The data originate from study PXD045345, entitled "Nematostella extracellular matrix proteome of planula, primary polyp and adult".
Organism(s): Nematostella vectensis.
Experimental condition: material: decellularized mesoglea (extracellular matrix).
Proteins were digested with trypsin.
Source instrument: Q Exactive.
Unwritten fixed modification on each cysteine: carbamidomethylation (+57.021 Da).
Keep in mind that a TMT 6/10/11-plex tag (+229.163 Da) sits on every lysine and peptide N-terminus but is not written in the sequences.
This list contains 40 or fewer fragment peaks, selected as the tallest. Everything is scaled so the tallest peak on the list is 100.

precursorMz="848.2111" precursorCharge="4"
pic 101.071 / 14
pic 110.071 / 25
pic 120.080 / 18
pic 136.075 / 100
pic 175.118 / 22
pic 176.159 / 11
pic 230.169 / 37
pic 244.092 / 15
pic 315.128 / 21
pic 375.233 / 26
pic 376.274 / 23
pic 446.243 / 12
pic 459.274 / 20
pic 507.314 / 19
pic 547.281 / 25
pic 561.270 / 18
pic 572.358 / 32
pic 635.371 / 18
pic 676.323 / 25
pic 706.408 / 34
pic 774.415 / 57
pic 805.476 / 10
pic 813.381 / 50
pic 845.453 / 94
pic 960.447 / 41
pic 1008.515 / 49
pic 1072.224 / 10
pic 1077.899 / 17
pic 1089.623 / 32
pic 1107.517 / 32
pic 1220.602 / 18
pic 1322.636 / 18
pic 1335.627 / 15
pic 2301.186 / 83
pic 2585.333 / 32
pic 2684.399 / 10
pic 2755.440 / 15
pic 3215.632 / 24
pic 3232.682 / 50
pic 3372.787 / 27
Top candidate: TDDEAVQREEEAIKLDGLNVAQMK, strong, 90%
Modifications: only the fixed ones
Elemental formula: C136[13C]12H248N35[15N]3O49S
Precursor error: +1.1 ppm
Share of listed intensity explained: 30%
Bonds covered: 8 of 23
Precursor neutral mass: 3388.815 Da
Peak assignments:
pic 101.071 / 14 <imm Q>
pic 110.071 / 25 <?>
pic 120.080 / 18 <?>
pic 136.075 / 100 <?>
pic 175.118 / 22 <?>
pic 176.159 / 11 <?>
pic 230.169 / 37 <intact tag>
pic 244.092 / 15 <?>
pic 315.128 / 21 <?>
pic 375.233 / 26 <?>
pic 376.274 / 23 <y1+>
pic 446.243 / 12 <b2+>
pic 459.274 / 20 <?>
pic 507.314 / 19 <y2+>
pic 547.281 / 25 <?>
pic 561.270 / 18 <b3+>
pic 572.358 / 32 <?>
pic 635.371 / 18 <y3+>
pic 676.323 / 25 <?>
pic 706.408 / 34 <y4+>
pic 774.415 / 57 <?>
pic 805.476 / 10 <y5+>
pic 813.381 / 50 <?>
pic 845.453 / 94 <?>
pic 960.447 / 41 <?>
pic 1008.515 / 49 <?>
pic 1072.224 / 10 <?>
pic 1077.899 / 17 <?>
pic 1089.623 / 32 <y8+>
pic 1107.517 / 32 <?>
pic 1220.602 / 18 <?>
pic 1322.636 / 18 <?>
pic 1335.627 / 15 <?>
pic 2301.186 / 83 <b16+>
pic 2585.333 / 32 <b19+>
pic 2684.399 / 10 <b20+>
pic 2755.440 / 15 <b21+>
pic 3215.632 / 24 <?>
pic 3232.682 / 50 <?>
pic 3372.787 / 27 <?>